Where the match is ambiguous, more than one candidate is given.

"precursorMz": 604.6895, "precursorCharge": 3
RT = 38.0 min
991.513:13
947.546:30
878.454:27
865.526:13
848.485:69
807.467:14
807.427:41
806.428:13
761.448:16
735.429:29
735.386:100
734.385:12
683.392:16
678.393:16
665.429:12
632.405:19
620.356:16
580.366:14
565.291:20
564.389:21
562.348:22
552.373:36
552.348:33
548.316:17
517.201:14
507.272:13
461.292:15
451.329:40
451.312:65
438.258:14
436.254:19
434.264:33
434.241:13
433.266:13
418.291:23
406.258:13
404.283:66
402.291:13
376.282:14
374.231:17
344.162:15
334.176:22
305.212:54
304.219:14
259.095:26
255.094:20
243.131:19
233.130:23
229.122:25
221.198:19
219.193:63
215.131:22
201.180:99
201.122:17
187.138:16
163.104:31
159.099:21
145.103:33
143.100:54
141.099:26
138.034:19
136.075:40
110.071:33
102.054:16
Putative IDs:
#1 (+304.21)-VSEDLVEAITK(+304.21), probability 0.99
Formula: C66[13C]14H138N18[15N]2O26
Error: -1.9 ppm
Explained intensity: 24%
Bonds covered: 6 of 10
From protein: Cupin type-1 domain-containing protein (Ahy_B05g079403, A0A444Z9S0)
Residues: 175-185
Organism: Arachis hypogaea
Observed mass: 1811.047 Da
Residues whose order the peaks leave open: S2-E3, L5-V6, E7-I9
Peak labels: 102.05 (imm(E)), 305.21 (intact tag), 376.28 (a1), 404.28 (b1), 433.27 (y5^2+), 451.31 (y1), 552.37 (y2), 620.36 (b3), 735.39 (b4), 865.53 (y5), 947.55 (b6)

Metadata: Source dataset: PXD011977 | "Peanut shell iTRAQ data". Taxon: Arachis hypogaea. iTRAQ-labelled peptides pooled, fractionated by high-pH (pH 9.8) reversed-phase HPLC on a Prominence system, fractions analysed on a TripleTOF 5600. Experimental condition: run type: fraction series; material: shell; extract: high-pH reversed-phase peptide fraction; itraq channels: mixed treatment conditions. The digestion used trypsin. The experiment used TripleTOF 5600 as its mass spectrometer.